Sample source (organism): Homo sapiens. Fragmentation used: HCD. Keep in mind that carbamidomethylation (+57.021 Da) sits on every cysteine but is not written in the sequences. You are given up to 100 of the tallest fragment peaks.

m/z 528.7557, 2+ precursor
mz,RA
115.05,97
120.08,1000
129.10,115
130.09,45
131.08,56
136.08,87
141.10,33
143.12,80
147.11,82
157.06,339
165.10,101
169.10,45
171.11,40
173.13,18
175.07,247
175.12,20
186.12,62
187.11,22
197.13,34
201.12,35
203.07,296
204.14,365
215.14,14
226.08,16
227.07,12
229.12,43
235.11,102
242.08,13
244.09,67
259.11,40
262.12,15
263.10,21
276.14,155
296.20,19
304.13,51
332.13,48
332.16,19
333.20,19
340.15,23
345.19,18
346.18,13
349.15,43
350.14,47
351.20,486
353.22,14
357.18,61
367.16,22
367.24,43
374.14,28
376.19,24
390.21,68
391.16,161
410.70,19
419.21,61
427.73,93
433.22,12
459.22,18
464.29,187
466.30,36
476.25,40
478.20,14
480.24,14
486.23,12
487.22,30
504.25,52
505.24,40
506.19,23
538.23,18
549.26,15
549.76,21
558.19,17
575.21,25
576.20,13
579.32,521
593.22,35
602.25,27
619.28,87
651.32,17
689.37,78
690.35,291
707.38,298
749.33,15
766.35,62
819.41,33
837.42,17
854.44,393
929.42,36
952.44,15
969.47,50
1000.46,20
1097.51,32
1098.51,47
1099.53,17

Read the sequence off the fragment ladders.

At charge 2+, a precursor m/z of 528.7557 gives a neutral mass of 1055.497 Da.

y series (read from the C-terminus; start 19.018, water plus a proton):
y1 147.11: +128.09 = K
y2 204.14: +57.03 = G
y3 351.20: +147.06 = F
y4 464.29: +113.09 = L/I
y5 579.32: +115.03 = D
y6 707.38: +128.06 = Q
y7 854.44: +147.06 = F
y8 969.47: +115.03 = D
MH+ exceeds the last y ion by 87.03, corresponding to S

With a proton (1.007) as the starting point, the b ladder from the N-terminus reads:
b2 203.07: +202.06 = a gap (could be A + M, or D + S, in either order)
b3 350.14: +147.07 = F
b4 478.20: +128.06 = Q
b5 593.22: +115.02 = D

The matched peptide is SDFQDIFGK, calculated mass 1055.492 Da. The masses do not tell L from I, so that choice is not read from the ladders.

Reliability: very strong, 99%
Matched peaks: 147.11: y1; 204.14: y2; 351.20: y3; 464.29: y4; 579.32: y5; 707.38: y6; 854.44: y7; 427.73: y7 2+; 969.47: y8; 203.07: b2; 350.14: b3; 478.20: b4; 593.22: b5; 129.10: y1-H2O; 130.09: y1-NH3; 186.12: y2-H2O; 187.11: y2-NH3; 333.20: y3-H2O; 689.37: y6-H2O; 690.35: y6-NH3; 345.19: y6-H2O 2+; 837.42: y7-NH3; 419.21: y7-NH3 2+; 952.44: y8-NH3; 332.13: b3-H2O; 575.21: b5-H2O; 576.20: b5-NH3; 175.07: a2; 201.12: internal DI-CO; 229.12: internal DI; 235.11: internal DF-CO; 244.09: internal QD; 263.10: internal DF; 276.14: internal FQ; 357.18: internal QDI; 376.19: internal DIF; 391.16: internal DFQ; 504.25: internal FQDI; 506.19: internal DFQD; 120.08: Imm-F